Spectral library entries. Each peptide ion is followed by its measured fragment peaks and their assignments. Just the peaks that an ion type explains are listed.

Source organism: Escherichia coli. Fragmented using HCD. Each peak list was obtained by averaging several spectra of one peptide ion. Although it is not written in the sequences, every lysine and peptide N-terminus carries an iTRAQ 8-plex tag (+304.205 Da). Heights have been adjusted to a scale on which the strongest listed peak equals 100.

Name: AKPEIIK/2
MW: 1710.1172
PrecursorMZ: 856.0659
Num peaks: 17
305.210 66 cleaved tag
340.188 11 int. PEI
376.248 69 b1
451.316 92 y1
517.824 23 b4^2
564.404 22 y2
574.366 14 b5^2
630.909 14 b6^2
668.447 17 y6^2
677.482 13 y3
780.555 25 a2
808.544 100 b2
885.569 9 y5-18
903.580 83 y5
1034.640 12 b4
1147.723 21 b5
1260.810 18 b6
Posterior probability: 98%

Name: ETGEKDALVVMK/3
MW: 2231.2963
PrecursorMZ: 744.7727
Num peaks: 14
305.212 50 cleaved tag
434.256 75 b1
451.320 100 y1
535.306 13 b2
582.360 53 y2
634.854 82 b6^2
670.372 60 b7^2
681.431 46 y3
721.375 15 b4
726.913 78 b8^2
776.451 61 b9^2
780.502 27 y4
825.985 28 b10^2
891.508 11 b11^2
Posterior probability: 99%